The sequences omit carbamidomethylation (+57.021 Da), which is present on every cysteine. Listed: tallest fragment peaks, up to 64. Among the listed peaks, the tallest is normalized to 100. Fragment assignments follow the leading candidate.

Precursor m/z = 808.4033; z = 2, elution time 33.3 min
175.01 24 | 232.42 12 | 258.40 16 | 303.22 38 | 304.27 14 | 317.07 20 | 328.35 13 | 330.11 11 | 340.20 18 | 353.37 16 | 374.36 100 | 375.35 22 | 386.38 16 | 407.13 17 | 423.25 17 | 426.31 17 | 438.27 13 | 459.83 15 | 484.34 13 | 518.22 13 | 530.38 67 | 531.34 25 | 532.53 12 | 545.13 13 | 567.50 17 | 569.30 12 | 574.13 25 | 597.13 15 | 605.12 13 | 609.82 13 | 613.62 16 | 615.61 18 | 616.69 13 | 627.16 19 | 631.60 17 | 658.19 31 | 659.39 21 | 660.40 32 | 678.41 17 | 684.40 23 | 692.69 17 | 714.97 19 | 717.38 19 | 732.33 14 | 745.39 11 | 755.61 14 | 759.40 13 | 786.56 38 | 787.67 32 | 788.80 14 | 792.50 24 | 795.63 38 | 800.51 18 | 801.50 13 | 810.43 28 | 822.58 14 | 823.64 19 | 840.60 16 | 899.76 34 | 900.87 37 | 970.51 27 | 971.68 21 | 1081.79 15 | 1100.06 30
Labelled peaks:
175.01	y1
303.22	y2
374.36	y3
530.38	y5
658.19	y6
786.56	y7
899.76	y8
970.51	y9
518.22	b6
717.38	b8
375.35	y3 13C
531.34	y5 13C
971.68	y9 13C
Interpretation: GMSGGQQALQQGVAQR
Certainty: near certain
Alternative assignments: none found
PTMs: none
Mass error: +1.5 ppm
Matched intensity: 33%
Cleavages seen: 9 of 15
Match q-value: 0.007
Protein match: 3-hydroxyisobutyryl-CoA hydrolase (Mchl_4607, B7KPY8)
Protein positions: 58-73
Observed mass: 1614.792 Da
Order taken from the database: G1-Q6, G12-V13

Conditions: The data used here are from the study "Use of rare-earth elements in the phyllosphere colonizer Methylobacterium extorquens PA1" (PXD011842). The sample was obtained from Methylorubrum extorquens PA1. Recorded for this sample: strain: PA1; material: bacterial cells. The proteins had been digested by trypsin. Spectra were acquired by HCD fragmentation; the instrument was Orbitrap Fusion. Fragment tolerance: 0.5 m/z.